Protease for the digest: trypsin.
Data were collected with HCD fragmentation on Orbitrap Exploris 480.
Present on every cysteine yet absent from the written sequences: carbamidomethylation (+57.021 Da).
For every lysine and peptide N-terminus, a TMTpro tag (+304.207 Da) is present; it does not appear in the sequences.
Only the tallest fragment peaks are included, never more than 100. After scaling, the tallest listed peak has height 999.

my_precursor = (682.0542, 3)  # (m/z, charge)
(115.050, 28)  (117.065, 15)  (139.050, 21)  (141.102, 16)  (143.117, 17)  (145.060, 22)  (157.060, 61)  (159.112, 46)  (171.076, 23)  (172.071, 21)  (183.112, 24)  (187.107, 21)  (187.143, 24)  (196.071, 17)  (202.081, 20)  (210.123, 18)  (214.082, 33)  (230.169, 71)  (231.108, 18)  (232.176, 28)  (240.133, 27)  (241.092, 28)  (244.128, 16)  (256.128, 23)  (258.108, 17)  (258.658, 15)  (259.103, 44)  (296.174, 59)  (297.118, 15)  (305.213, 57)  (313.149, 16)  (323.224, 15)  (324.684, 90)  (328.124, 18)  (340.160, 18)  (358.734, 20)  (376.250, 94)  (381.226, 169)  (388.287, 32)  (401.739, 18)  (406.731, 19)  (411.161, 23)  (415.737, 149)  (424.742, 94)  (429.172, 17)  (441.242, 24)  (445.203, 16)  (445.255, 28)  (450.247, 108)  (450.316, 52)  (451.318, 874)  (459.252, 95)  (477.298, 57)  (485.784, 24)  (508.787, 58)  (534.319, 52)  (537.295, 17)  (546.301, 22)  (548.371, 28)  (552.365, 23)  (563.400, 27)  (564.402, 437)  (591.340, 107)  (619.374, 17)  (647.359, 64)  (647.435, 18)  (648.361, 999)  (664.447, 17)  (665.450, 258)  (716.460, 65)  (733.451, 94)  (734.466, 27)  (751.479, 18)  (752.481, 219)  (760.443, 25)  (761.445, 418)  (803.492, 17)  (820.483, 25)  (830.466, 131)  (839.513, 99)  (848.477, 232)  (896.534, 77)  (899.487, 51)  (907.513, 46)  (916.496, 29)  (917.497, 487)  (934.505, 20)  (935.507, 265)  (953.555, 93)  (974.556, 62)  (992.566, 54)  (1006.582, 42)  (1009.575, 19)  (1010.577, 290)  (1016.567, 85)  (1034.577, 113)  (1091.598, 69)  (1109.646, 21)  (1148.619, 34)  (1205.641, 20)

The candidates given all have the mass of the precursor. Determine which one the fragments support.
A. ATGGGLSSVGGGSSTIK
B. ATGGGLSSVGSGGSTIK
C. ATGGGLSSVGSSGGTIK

ATGGGLSSVGGGSSTIK, option A.

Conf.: confident
Peak annotations: 648.361 is b5; 451.318 is y1; 917.497 is b8-H2O; 564.402 is y2; 761.445 is b6; 1010.577 is y8; 935.507 is b8; 665.450 is y3; 848.477 is b7; 752.481 is y4; 830.466 is b7-H2O; 1034.577 is b9; 591.340 is b4; 839.513 is y5; 733.451 is a6; 376.250 is b1; 953.555 is y7; 1016.567 is b9-H2O; 896.534 is y6; 1091.598 is b10; 477.298 is b2; 305.213 is whole tag; 992.566 is y8-H2O; 534.319 is b3; 159.112 is internal-SV-CO; 907.513 is a8; 259.103 is internal-GGGS; 1006.582 is a9; 1148.619 is b11; 115.050 is internal-GG; 734.466 is y4-H2O; 820.483 is a7; 145.060 is internal-GS; 1109.646 is y9; 172.071 is internal-GGG; 187.107 is internal-SV; 202.081 is internal-GGS; 1205.641 is b12; 647.435 is y3-H2O; 244.128 is internal-SVG; 117.065 is internal-GS-CO